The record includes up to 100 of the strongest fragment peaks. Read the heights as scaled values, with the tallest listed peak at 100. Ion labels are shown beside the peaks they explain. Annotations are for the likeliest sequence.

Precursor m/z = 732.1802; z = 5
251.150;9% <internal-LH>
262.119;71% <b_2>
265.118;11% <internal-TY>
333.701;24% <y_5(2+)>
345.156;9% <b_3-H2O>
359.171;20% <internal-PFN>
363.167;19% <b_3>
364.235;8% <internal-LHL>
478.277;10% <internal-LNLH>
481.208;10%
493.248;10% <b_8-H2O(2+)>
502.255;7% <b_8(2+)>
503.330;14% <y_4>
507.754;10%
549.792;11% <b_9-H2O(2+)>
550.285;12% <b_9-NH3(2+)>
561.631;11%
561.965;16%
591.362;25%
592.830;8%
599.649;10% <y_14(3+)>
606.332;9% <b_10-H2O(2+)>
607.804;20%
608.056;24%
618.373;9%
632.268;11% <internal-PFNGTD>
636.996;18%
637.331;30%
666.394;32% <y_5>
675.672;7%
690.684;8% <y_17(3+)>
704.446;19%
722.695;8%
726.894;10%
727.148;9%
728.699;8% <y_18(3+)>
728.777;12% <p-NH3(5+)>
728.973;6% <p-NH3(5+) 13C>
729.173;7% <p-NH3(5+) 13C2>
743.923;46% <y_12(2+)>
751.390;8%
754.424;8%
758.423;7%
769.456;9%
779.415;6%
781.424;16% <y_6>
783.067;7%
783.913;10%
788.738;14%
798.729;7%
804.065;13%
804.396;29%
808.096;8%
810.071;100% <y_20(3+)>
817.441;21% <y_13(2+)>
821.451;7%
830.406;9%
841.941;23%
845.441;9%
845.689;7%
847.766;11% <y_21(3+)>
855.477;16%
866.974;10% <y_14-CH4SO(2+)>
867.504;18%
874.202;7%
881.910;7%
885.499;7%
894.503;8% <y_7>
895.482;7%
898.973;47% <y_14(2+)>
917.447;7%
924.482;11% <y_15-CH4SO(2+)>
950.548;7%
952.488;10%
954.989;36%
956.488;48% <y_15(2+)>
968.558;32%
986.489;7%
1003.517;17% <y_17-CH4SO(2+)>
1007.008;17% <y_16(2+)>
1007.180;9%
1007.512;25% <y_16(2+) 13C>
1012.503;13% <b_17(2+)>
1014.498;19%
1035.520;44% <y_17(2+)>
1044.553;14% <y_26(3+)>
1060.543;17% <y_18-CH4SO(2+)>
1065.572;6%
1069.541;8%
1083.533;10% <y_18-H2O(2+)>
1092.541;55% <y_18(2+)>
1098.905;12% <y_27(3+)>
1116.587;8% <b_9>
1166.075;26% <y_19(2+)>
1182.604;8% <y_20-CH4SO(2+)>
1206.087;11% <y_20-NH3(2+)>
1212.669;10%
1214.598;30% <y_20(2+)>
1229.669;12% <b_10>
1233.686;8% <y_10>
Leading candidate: FNTYLNLHLLPFNGTDYM(+15.99)PRPLEIDYSLKR (very high, 99%)
Theoretical neutral mass: 3655.8497 Da; Neutral mass: 3655.865 Da

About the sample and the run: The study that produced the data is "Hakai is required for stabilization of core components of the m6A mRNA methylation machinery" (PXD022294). Taxonomy: Drosophila melanogaster. The protease here was trypsin. Instrument: Q Exactive Plus, HCD.